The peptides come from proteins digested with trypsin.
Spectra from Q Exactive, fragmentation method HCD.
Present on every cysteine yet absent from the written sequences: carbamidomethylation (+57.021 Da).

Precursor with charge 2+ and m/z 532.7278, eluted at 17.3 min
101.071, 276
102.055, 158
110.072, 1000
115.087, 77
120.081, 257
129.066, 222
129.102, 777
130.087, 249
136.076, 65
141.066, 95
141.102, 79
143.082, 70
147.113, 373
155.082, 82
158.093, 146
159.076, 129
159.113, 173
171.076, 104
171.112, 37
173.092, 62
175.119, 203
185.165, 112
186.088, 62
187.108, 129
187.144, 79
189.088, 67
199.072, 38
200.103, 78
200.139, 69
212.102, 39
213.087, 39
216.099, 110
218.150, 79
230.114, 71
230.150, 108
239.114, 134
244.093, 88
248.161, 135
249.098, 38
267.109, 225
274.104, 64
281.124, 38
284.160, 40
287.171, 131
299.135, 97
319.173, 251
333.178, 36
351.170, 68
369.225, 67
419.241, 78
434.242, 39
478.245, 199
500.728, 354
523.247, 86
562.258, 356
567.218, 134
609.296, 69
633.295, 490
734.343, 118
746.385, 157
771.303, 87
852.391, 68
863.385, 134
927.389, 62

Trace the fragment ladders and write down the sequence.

The precursor at m/z 532.7278, charge 2+, has a neutral mass of 1063.441 Da.

For the y series, read from the C-terminus and start from water plus a proton (19.018):
y1 147.113: +128.095 = K
y3 351.170: +204.057 = a gap that could be G + M(+15.99)
y ion 927.389: +576.219 = a gap, not read here
Delta mass, final y ion to intact peptide (MH+): 137.06 = H

b ions in order from the N-terminus, measured from a proton (1.007):
b2 267.109: +266.102 = a gap that could be E + H
b ion 567.218: +300.109 = a gap that could be H + Y, or N + W
b ion 771.303: +204.085 = a gap that could be F + G
Gap from the last b ion to MH+ - H2O: 275.13 = a gap that could be F + Q, or K + M(+15.99)

Across the two ladders, b 267.109 to the complement of y 927.389: 129.04 = E
Across the two ladders, b 567.218 to the complement of y 351.170: 147.07 = F
Across the two ladders, b 771.303 to the complement of y 351.170: 57.02 = G
Across the two ladders, b 771.303 to the complement of y 147.113: 147.04 = M(+15.99)

Combined: HE[gap 300.109]FGM(ox)K. These steps give only the mass of each gap.

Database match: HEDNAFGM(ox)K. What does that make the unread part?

The gap of 300.109 is DNA, calculated 300.107.
Total: 1063.439 Da calculated, 1063.441 Da from the precursor.

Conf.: confident
Ions assigned:
147.113 y1
351.170 y3
927.389 y8
267.109 b2
567.218 b5
771.303 b7
129.102 y1-H2O
130.087 y1-NH3
230.150 y2-CH4SO
287.171 y3-CH4SO
434.242 y4-CH4SO
734.343 y7-CH4SO
863.385 y8-CH4SO
249.098 b2-H2O
239.114 a2
500.728 prec-CH4SO++
102.055 E immonium
110.072 H immonium
120.081 F immonium